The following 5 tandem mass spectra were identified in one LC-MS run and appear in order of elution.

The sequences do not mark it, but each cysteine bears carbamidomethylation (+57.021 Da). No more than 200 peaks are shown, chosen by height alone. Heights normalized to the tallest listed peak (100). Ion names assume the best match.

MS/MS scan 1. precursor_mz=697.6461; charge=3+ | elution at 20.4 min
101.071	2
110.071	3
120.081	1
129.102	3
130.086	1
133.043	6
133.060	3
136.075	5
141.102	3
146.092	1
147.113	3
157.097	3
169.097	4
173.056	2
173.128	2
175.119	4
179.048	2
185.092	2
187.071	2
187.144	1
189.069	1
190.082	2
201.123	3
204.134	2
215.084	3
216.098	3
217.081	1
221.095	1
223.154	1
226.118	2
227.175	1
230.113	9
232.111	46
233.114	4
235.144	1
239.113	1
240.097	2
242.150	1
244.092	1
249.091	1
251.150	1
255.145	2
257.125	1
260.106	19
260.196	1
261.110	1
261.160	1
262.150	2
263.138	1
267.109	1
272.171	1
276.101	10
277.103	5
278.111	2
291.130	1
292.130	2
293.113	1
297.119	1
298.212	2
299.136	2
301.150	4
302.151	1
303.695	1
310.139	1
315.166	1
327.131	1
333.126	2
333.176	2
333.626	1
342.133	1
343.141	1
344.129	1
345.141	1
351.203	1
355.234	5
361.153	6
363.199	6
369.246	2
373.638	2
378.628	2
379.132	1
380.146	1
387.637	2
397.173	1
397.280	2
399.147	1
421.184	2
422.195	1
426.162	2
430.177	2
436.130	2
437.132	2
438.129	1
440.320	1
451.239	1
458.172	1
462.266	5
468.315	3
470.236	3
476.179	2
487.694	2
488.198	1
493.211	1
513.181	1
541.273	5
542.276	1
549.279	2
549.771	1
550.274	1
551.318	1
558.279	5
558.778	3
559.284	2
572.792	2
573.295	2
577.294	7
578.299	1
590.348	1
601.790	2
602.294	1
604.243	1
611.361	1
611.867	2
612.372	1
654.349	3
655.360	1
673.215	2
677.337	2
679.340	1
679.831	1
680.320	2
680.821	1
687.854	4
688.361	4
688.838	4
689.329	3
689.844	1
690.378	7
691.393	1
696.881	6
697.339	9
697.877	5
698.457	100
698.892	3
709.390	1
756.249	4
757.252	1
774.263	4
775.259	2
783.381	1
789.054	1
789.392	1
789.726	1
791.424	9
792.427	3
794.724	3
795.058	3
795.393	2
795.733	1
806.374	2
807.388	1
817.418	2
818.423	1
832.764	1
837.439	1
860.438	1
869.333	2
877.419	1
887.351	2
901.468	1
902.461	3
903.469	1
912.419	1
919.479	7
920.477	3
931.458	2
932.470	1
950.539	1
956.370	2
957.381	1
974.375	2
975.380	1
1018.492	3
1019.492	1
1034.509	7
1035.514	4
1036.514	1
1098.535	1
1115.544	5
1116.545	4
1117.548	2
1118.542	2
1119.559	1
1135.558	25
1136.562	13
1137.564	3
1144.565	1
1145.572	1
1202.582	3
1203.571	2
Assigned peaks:
147.113	y1 +K
204.134	y2 +G
333.176	y3 +E
470.236	y4 +H
541.273	y5 +A
654.349	y6 +I
817.418	y7 +Y
931.458	y8 +N
1018.492	y9 +S
1115.544	y10 +P
558.279	y10 2+
1202.582	y11 +S
601.790	y11 2+
399.147	b3 +CTH
513.181	b5 +GG
673.215	b6 +C
774.263	b7 +T
387.637	b7 2+
887.351	b8 +I
974.375	b9 +S
487.694	b9 2+
129.102	y1-H2O
130.086	y1-NH3
315.166	y3-H2O
1098.535	y10-NH3
549.279	y10-H2O 2+
549.771	y10-NH3 2+
756.249	b7-H2O
378.628	b7-H2O 2+
869.333	b8-H2O
956.370	b9-H2O
133.043	a1
299.136	internal PSN
110.071	immonium H
136.075	immonium Y
379.132	b7-H2O 2+ iso1
488.198	b9 2+ iso1
542.276	y5 iso1
550.274	y10-NH3 2+ iso1
558.778	y10 2+ iso1
559.284	y10 2+ iso2
602.294	y11 2+ iso1
757.252	b7-H2O iso1
818.423	y7 iso1
957.381	b9-H2O iso1
975.380	b9 iso1
1019.492	y9 iso1
1116.545	y10 iso1
1117.548	y10 iso2
Match: CTHGGCTISPSNYIAHEGK at M+2 [confident]
Elemental formula: C86H133N27O30S2
Bonds covered: 15 of 18
Protein match: LIM domain-containing protein WLIM1 (WLIM1, Q94JX5)
Protein positions: 137-155
Observed mass: 2089.916 Da (M+2 peak)
Order not fixed by the main ion series: C1-H3

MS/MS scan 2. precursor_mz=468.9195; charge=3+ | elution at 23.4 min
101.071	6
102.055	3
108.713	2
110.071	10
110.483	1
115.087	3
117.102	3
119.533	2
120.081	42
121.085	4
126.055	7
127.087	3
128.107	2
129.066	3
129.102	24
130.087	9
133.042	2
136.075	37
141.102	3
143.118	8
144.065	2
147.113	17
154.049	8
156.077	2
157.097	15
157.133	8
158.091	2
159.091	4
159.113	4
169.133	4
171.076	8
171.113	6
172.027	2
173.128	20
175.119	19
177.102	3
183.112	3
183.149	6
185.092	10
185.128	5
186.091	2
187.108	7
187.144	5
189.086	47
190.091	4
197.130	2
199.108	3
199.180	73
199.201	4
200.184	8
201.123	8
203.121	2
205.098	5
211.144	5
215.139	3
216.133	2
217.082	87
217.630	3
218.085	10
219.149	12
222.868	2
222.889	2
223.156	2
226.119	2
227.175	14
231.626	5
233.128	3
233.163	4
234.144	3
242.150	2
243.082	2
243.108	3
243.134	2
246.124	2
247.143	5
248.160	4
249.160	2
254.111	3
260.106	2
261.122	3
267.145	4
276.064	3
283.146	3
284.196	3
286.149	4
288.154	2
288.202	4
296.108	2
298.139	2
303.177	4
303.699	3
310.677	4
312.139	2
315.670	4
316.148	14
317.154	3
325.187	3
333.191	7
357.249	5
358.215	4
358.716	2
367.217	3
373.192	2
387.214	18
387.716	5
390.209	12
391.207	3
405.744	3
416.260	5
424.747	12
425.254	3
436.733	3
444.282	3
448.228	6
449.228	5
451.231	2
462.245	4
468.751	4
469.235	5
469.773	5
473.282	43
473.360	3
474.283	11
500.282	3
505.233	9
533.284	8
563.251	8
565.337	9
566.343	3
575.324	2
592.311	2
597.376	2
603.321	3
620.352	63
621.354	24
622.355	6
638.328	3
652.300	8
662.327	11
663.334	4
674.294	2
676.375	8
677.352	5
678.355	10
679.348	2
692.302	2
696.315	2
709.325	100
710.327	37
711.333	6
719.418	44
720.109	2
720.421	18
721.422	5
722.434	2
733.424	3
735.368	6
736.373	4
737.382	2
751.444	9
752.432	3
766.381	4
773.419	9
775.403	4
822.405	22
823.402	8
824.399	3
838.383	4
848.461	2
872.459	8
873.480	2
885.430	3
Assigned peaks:
175.119	y1 +R
288.202	y2 +I
448.228	y3 +C
563.251	y4 +D
662.327	y5 +V
775.403	y6 +L
872.459	y7 +P
436.733	y7 2+
197.130	b2 +PV
325.187	b3 +Q
462.245	b4 +H
231.626	b4 2+
533.284	b5 +A
267.145	b5 2+
315.670	b6 2+ +P
158.091	y1-NH3
169.133	a2
101.071	immonium Q
110.071	immonium H
133.042	immonium C(cam)
663.334	y5 iso1
Match: PVQHAPLVDCIR [probable]
Elemental formula: C61H101N19O17S
Bonds covered: 10 of 11
Observed mass: 1403.737 Da
Order not fixed by the main ion series: P1-V2

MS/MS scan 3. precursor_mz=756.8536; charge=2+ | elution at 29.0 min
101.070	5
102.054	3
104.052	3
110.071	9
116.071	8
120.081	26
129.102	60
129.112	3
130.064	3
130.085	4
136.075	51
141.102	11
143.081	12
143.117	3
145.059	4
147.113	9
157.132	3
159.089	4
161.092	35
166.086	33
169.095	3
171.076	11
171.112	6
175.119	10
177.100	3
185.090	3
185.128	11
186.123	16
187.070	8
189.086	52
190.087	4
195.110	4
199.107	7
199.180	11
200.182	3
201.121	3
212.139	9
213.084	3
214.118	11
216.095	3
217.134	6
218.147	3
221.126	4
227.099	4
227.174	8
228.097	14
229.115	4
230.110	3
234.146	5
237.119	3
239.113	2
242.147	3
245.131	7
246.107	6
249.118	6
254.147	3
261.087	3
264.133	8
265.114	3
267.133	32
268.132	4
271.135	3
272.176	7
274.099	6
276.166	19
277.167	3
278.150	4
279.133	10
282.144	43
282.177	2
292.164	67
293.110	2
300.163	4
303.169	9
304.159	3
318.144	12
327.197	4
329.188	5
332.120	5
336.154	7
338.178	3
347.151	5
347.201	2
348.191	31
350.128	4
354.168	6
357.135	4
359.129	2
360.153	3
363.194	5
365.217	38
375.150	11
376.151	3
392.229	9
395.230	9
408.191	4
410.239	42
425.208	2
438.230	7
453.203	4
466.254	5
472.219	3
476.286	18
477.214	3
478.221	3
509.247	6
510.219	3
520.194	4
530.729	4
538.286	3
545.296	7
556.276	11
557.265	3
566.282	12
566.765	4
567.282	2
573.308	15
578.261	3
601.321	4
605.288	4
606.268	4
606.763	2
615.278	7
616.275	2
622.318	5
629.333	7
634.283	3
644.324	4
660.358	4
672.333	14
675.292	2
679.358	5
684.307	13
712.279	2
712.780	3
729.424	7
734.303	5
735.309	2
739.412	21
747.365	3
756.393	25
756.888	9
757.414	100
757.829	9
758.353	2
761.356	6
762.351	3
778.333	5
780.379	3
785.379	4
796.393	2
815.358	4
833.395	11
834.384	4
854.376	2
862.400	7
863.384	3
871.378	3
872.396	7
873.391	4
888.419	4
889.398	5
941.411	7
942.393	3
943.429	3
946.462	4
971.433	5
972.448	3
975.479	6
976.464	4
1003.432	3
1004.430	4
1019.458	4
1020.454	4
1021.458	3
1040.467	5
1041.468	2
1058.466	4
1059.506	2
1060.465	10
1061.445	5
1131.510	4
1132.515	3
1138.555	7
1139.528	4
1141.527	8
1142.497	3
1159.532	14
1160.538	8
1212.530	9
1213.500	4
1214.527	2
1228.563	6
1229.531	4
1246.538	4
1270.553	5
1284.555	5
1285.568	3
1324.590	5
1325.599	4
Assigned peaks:
166.086	y1 +F
267.133	y2 +T
354.168	y3 +S
761.356	y7
862.400	y8 +T
975.479	y9 +L
1138.555	y10 +Y
189.086	b2 +TS
246.107	b3 +G
375.150	b4 +E
889.398	b8
1003.432	b9 +N
1060.465	b10 +G
1159.532	b11 +V
249.118	y2-H2O
336.154	y3-H2O
171.076	b2-H2O
228.097	b3-H2O
357.135	b4-H2O
1141.527	b11-H2O
1142.497	b11-NH3
1228.563	b12-H2O
1229.531	b12-NH3
615.278	b12-NH3 2+
161.092	a2
102.054	immonium E
110.071	immonium H
120.081	immonium F
136.075	immonium Y
376.151	b4 iso1
1004.430	b9 iso1
1160.538	b11 iso1
Match: TSGEYLTHNGVSTF [confident]
Elemental formula: C66H97N17O24
Bonds covered: 12 of 13
Protein match: 2,3-bisphosphoglycerate-independent phosphoglycerate mutase 1 (PGM1, O04499)
Protein positions: 340-353
Observed mass: 1511.693 Da
Peptide ends: one end was not made by the enzyme
Order not fixed by the main ion series: T1-S2

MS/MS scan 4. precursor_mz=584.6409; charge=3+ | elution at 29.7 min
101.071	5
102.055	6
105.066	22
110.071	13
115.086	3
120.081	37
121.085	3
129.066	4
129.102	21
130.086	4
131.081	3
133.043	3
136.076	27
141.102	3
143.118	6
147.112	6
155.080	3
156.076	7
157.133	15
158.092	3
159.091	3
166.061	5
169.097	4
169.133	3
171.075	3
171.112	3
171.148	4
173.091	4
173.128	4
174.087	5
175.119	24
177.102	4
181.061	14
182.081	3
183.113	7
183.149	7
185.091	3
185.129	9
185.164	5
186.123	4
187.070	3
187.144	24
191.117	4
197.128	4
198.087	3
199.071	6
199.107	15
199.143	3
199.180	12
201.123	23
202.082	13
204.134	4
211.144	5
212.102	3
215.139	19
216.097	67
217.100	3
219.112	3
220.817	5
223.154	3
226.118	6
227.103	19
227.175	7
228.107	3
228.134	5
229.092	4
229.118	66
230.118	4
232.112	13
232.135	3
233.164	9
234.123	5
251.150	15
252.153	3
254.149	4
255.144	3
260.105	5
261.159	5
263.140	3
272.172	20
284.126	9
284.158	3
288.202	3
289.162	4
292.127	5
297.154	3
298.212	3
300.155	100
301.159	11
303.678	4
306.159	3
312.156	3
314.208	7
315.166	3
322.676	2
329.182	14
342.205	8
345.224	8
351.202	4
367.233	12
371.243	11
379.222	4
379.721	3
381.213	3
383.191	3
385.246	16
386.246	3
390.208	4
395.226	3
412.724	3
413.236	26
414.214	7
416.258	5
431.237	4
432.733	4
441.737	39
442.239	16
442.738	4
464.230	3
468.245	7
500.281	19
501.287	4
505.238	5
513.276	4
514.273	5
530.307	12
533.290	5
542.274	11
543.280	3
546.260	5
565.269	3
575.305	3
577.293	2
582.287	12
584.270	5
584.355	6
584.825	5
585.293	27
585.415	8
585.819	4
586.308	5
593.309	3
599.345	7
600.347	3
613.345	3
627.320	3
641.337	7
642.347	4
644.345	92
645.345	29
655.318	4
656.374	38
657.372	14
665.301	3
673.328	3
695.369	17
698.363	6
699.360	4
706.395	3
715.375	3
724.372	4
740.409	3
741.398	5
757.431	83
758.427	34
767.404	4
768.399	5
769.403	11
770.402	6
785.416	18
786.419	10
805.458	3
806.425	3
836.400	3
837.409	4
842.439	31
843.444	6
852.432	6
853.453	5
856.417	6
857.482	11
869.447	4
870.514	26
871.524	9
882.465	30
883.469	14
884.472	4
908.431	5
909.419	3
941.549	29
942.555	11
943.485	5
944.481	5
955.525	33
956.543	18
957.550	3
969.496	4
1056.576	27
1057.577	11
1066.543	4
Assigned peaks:
175.119	y1 +R
272.172	y2 +P
371.243	y3 +V
186.123	y3 2+
500.281	y4 +E
599.345	y5 +V
656.374	y6 +G
785.416	y7 +E
882.465	y8 +P
441.737	y8 2+
251.150	b2 +LH
414.214	b3 +Y
542.274	b4 +Q
641.337	b5 +V
698.363	b6 +G
769.403	b7 +A
577.293	b11 2+
158.092	y1-NH3
255.144	y2-NH3
767.404	y7-H2O
768.399	y7-NH3
432.733	y8-H2O 2+
852.432	b8-H2O
223.154	a2
514.273	a4
613.345	a5
741.398	a7
228.134	internal VGA
284.126	internal PEG
329.182	internal VGAT
383.191	internal PEGV
101.071	immonium Q
102.055	immonium E
110.071	immonium H
136.076	immonium Y
252.153	b2 iso1
442.239	y8 2+ iso1
442.738	y8 2+ iso2
501.287	y4 iso1
543.280	b4 iso1
600.347	y5 iso1
657.372	y6 iso1
699.360	b6 iso1
770.402	b7 iso1
786.419	y7 iso1
883.469	y8 iso1
884.472	y8 iso2
Match: LHYQVGATPEGVEVPR [confident]
Elemental formula: C78H122N22O24
Bonds covered: 14 of 15
Observed mass: 1750.901 Da
Peptide ends: one end was not made by the enzyme
Order not fixed by the main ion series: L1-H2

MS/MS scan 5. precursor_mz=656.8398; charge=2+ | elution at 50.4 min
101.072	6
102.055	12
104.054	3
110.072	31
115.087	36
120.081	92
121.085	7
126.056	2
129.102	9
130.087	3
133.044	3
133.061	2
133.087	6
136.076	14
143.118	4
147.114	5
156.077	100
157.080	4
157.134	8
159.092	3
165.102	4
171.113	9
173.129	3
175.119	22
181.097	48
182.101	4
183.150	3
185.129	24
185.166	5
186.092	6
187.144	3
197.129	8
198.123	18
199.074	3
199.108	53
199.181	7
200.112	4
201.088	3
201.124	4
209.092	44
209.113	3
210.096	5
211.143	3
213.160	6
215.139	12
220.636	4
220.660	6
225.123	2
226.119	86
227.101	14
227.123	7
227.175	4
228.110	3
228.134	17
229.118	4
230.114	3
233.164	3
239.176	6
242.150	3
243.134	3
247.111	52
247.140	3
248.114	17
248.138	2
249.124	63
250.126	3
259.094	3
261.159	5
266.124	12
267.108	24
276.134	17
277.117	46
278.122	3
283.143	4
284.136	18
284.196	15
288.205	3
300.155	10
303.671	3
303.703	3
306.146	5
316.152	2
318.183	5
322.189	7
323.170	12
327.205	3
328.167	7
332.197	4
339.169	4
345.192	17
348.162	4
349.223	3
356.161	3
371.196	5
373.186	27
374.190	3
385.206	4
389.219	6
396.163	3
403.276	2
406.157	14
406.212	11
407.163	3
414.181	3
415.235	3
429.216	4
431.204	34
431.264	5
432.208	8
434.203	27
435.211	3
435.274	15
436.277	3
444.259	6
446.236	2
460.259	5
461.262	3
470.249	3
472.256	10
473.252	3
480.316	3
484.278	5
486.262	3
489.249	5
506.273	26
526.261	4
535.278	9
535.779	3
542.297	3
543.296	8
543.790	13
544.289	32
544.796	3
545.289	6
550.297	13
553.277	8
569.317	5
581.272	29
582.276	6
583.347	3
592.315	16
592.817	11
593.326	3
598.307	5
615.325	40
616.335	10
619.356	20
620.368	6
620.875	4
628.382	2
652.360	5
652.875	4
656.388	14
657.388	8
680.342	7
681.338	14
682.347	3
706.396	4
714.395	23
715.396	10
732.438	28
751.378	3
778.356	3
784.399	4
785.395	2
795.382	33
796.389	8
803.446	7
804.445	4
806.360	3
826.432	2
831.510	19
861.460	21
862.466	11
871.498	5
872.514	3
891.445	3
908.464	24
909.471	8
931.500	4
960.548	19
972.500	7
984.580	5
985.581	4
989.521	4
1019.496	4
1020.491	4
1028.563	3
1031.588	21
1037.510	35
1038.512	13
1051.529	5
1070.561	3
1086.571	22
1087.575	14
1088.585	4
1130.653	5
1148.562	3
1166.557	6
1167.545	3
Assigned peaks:
156.077	y1 +H
284.136	y2 +Q
431.204	y3 +F
544.289	y4 +L
615.325	y5 +A
714.395	y6 +V
861.460	y7 +F
989.521	y8 +Q
1086.571	y9 +P
543.790	y9 2+
592.315	y10 2+ +P
227.101	b2 +EP
266.124	y2-H2O
267.108	y2-NH3
414.181	y3-NH3
972.500	y8-NH3
535.278	y9-NH3 2+
209.092	b2-H2O
306.146	b3-H2O
434.203	b4-H2O
581.272	b5-H2O
680.342	b6-H2O
751.378	b7-H2O
102.055	a1
199.108	a2
284.196	internal VAL
318.183	internal FVA
323.170	internal PPQ
332.197	internal ALF
373.186	internal PQF
389.219	internal LFQ
431.264	internal FVAL
446.236	internal QFVA
472.256	internal PQFV
543.296	internal PQFVA
101.072	immonium Q
110.072	immonium H
120.081	immonium F
121.085	immonium F iso1
157.080	y1 iso1
200.112	a2 iso1
210.096	b2-H2O iso1
374.190	internal PQF iso1
432.208	y3 iso1
535.779	y9-NH3 2+ iso1
545.289	y4 iso1
582.276	b5-H2O iso1
592.817	y10 2+ iso1
715.396	y6 iso1
862.466	y7 iso1
1087.575	y9 iso1
1088.585	y9 iso2
Match: EPPQFVALFQH [confident]
Elemental formula: C63H89N15O16
Bonds covered: 10 of 10
Observed mass: 1311.665 Da
Peptide ends: one end was not made by the enzyme
Order not fixed by the main ion series: none

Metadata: The sample comes from Arabidopsis thaliana. Anthers at flower stages 12-15 were collected; proteins were immunoprecipitated via the FLAG or GFP tag and analysed by LC-MS/MS on an LTQ instrument. Experimental condition: material: anthers; time: flower stage 12-15; genotype: QQS overexpression (35S:QQS-Flag); extract: anti-FLAG immunoprecipitation. Proteins were cut into peptides with trypsin. Instrument: LTQ (fragmentation by HCD).